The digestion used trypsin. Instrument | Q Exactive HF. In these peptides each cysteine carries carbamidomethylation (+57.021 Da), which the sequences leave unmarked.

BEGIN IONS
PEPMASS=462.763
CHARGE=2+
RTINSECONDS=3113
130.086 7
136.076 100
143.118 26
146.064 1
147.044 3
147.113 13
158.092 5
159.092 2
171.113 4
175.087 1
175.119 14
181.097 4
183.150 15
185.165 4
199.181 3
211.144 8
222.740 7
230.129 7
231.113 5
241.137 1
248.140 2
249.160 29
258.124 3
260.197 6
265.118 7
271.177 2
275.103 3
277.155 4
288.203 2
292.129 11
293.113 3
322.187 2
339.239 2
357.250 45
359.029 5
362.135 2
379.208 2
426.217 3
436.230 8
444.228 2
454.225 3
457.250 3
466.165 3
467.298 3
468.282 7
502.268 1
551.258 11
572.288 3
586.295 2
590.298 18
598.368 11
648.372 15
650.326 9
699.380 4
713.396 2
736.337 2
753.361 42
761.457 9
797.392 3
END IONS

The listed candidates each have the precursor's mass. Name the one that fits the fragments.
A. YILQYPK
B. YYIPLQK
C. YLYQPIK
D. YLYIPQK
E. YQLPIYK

Answer: C, YLYQPIK.

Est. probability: 99%
What each peak is:
130.086: y1-NH3
136.076: Y immonium
147.113: y1
183.150: internal PI-CO
211.144: internal PI
249.160: a2
260.197: y2
277.155: b2
292.129: internal YQ
339.239: y3-H2O
357.250: y3
467.298: y4-H2O
468.282: y4-NH3
502.268: internal LYQP
648.372: y5
761.457: y6